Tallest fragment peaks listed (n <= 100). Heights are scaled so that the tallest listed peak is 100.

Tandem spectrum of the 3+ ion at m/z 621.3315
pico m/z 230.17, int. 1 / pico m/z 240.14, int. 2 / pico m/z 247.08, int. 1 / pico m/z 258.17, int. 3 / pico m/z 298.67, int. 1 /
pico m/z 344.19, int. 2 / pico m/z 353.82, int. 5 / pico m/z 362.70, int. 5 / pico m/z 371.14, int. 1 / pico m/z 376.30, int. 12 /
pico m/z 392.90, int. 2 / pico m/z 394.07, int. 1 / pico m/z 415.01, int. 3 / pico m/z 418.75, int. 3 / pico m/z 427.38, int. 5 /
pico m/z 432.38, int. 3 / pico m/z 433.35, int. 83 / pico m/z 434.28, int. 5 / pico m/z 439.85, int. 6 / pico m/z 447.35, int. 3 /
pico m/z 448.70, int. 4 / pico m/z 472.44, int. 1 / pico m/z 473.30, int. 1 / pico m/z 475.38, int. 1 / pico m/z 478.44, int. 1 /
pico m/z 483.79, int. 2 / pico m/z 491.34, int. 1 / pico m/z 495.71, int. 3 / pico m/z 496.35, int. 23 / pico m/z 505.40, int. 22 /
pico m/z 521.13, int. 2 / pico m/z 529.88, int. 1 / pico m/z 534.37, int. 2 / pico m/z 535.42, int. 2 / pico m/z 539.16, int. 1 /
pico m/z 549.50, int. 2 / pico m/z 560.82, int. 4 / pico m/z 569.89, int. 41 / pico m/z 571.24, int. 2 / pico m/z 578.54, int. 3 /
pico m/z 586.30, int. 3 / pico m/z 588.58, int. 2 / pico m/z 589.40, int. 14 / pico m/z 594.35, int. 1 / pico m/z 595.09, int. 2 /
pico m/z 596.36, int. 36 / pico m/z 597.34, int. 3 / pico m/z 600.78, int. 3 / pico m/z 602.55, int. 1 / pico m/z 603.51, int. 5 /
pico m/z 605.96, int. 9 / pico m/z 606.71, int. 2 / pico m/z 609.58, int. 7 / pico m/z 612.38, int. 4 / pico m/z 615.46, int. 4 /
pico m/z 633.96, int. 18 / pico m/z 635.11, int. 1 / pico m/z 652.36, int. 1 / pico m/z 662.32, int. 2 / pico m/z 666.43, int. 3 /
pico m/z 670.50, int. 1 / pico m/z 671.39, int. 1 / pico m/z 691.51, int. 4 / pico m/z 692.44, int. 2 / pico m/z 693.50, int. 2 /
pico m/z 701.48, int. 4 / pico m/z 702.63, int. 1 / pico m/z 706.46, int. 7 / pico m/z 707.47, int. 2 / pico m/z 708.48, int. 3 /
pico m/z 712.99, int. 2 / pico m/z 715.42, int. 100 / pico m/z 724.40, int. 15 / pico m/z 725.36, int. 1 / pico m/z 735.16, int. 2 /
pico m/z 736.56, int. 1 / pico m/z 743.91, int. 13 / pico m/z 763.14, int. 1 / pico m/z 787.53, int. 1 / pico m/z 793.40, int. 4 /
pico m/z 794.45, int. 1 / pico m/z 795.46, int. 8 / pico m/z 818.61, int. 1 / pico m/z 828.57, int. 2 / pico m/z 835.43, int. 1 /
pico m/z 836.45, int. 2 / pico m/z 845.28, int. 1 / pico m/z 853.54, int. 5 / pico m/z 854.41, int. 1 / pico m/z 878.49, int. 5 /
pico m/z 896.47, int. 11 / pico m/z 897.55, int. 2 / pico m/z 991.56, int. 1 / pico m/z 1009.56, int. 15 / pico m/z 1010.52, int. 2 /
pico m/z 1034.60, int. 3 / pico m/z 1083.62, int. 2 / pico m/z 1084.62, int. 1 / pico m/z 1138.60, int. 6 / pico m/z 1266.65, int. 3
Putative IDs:
* [+229.1629]-AMAYETLEQYGK[+229.1629] (99%)
Molecular formula: C78[13C]8H134N16[15N]2O25S
Monoisotopic mass: 1860.9697 Da
Error: +1.6 ppm
Intensity explained: 72%
Backbone bonds with an ion: 9 of 11
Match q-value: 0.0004
Protein's organism: Homo sapiens
Observed mass: 1860.973 Da
Explained peaks:
376.30	y1
433.35	y2
596.36	y3
724.40	y4
362.70	y4(2+)
853.54	y5
427.38	y5(2+)
432.38	b2
666.43	b4
795.46	b5
896.47	b6
1009.56	b7
505.40	b7(2+)
1138.60	b8
569.89	b8(2+)
1266.65	b9
633.96	b9(2+)
715.42	b10(2+)
743.91	b11(2+)
836.45	y5-NH3
878.49	b6-H2O
439.85	b6-H2O(2+)
496.35	b7-H2O(2+)
560.82	b8-H2O(2+)
434.28	y2 isotope
597.34	y3 isotope
725.36	y4 isotope
854.41	y5 isotope
897.55	b6 isotope
1010.52	b7 isotope

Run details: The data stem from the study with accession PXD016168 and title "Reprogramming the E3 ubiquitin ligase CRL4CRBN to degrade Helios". The specimen is from Homo sapiens. Sample conditions: run type: fraction series; strain: Jurkat; material: cells; health: T-cell acute lymphoblastic leukemia cell line; time: 4 hours; tmt channels: vehicle (DMSO) x3, ALV1 1 µM, ALV2 1 µM; fraction: 10. Digestion enzyme: trypsin. Acquired on Orbitrap Fusion Lumos with CID. Expect fragment mass errors of up to 0.5 m/z.